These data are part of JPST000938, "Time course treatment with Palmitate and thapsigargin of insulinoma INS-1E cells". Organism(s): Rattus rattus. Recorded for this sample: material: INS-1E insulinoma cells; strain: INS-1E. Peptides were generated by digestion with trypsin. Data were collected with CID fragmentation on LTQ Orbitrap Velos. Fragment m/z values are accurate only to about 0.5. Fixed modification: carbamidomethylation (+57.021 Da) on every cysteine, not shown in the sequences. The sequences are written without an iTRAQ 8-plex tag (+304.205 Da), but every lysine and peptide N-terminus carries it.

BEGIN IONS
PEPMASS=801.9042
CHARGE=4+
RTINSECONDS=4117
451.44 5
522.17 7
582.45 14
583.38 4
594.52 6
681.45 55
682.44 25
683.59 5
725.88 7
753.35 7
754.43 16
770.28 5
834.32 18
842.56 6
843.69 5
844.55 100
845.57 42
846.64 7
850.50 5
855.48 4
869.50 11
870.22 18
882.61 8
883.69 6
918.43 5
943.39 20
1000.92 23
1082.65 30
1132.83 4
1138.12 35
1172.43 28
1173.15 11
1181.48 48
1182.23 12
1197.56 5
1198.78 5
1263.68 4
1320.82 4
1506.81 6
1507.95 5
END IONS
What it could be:
#1 YNVYPTYDFACPIVDSIEGVTHALR - 99%
PTMs: only the fixed ones
Monoisotopic mass: 3203.5904 Da
Precursor mass error: -0.9 ppm
Precursor neutral mass: 3203.588 Da
Residues whose order the peaks leave open: Y1-N2, T6-Y7, C11-V14, S16-I17, G19-R25
Assigned peaks: b_2 (582.45) | b_2 iso1 (583.38) | b_3 (681.45) | b_3 iso1 (682.44) | y_7 (753.35) | y_15²⁺ (834.32) | b_4 (844.55) | b_4 iso1 (845.57) | y_16²⁺ (869.50) | y_8 (882.61) | y_17²⁺ (943.39) | y_18²⁺ (1000.92) | y_10 (1082.65) | y_20²⁺ (1132.83) | y_21-H2O²⁺ (1172.43) | y_21²⁺ (1181.48) | y_11 (1197.56) | b_8 (1320.82)